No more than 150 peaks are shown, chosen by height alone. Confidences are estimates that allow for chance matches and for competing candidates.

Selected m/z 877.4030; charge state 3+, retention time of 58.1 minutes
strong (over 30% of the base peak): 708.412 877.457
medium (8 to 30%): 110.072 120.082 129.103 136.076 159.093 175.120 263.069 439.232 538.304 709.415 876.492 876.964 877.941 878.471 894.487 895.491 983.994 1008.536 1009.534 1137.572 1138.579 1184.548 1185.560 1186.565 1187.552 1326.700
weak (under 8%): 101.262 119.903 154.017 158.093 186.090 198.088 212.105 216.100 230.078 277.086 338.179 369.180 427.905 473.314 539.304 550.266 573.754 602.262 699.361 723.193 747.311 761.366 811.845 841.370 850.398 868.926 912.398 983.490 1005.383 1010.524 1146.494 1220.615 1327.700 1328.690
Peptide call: M(ox)DMVAVHEFSAGAMENWGLVTYR
Est. probability: 0.65
Other possibilities: MDMVAVHEFSAGAM(ox)ENWGLVTYR [0.10]; MDM(ox)VAVHEFSAGAMENWGLVTYR [0.10]
Species: Saccharomyces cerevisiae | Measured neutral mass: 2629.187 Da
Matched peaks under the best match: 175.120: y1; 338.179: y2; 439.232: y3; 538.304: y4; 708.412: y6; 894.487: y7; 1008.536: y8; 1137.572: y9; 1184.548: y21²⁺; 263.069: b2; 747.311: b14²⁺; 811.845: b15²⁺; 158.093: y1-NH3; 198.088: SAG-H2O internal; 216.100: SAG internal; 110.072: Imm-H; 120.082: Imm-F; 136.076: Imm-Y; 159.093: Imm-W; 539.304: y4 iso1; 709.415: y6 iso1; 895.491: y7 iso1; 1009.534: y8 iso1; 1138.579: y9 iso1

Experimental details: The biological material was derived from Saccharomyces cerevisiae. Digest: trypsin. Which fragmentation method? HCD.